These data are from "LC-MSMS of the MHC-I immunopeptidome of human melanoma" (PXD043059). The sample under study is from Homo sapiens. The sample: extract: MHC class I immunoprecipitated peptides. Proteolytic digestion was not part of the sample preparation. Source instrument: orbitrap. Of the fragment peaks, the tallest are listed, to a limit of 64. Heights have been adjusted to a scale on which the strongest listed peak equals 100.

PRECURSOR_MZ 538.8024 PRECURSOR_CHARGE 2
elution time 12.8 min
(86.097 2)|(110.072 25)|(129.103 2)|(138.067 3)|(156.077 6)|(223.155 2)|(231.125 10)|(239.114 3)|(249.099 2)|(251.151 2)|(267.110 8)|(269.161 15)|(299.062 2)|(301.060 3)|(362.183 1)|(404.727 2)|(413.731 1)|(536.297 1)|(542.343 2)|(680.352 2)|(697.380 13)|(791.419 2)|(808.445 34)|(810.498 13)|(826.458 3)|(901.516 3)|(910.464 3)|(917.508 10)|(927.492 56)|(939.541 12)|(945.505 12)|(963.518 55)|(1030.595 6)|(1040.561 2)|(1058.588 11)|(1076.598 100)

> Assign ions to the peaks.
Imm-L/I 86.097; Imm-H 110.072; a2 239.114; b2-H2O 249.099; y2-H2O 251.151; b2 267.110; y2 269.161; b3-H2O 362.183; b7^2+ 404.727; b4 536.297; b6 680.352; b7-NH3 791.419; b7 808.445; y7 810.498; a8 917.508; b8-H2O 927.492; y8 939.541; b8 945.505; p 1076.598

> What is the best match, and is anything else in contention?
HEIRSGKHI [confident]

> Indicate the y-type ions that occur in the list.
y2, y7 and y8.

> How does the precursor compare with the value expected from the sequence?
Calculated m/z: 538.8016; error: +1.5 ppm.